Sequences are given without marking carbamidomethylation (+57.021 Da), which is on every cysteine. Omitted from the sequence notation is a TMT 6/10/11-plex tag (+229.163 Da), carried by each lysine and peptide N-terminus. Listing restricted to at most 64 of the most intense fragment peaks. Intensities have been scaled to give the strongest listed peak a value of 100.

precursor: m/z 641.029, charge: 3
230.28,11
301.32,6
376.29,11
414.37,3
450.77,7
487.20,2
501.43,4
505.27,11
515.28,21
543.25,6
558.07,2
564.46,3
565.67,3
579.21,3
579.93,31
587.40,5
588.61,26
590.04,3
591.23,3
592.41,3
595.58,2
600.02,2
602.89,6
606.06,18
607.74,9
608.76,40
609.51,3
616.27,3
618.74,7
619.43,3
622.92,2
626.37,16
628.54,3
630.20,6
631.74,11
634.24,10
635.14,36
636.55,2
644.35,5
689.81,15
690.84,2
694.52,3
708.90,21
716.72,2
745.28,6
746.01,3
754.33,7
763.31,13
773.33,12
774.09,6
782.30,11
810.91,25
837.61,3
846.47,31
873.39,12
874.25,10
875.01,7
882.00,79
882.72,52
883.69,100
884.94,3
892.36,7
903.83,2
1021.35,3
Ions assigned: y1 at 376.29 | y2 at 505.27 | y3 at 634.24 | y4 at 763.31 | y5 at 892.36 | y6 at 1021.35 | y7^2+ at 689.81 | y8^2+ at 754.33 | y9^2+ at 810.91 | b1 at 301.32 | b2 at 414.37 | b3 at 543.25 | b6^2+ at 579.93 | b7^2+ at 644.35 | b8^2+ at 708.90 | b9^2+ at 773.33 | y3-H2O at 616.27 | b5^2+ or a3 at 515.28 | p-H2O^3+ at 635.14
Sequences that fit:
1. ALEKEEEEEK (99%)
Monoisotopic mass: 1920.0660 Da | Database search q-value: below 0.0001 | Stretches of unproven order: none

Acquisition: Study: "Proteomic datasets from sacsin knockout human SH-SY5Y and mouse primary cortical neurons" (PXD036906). The biological material was derived from Mus musculus. Digestion was done with trypsin. Fragmentation mode: CID. Fragments were measured at unit resolution, so match them within 0.5 m/z.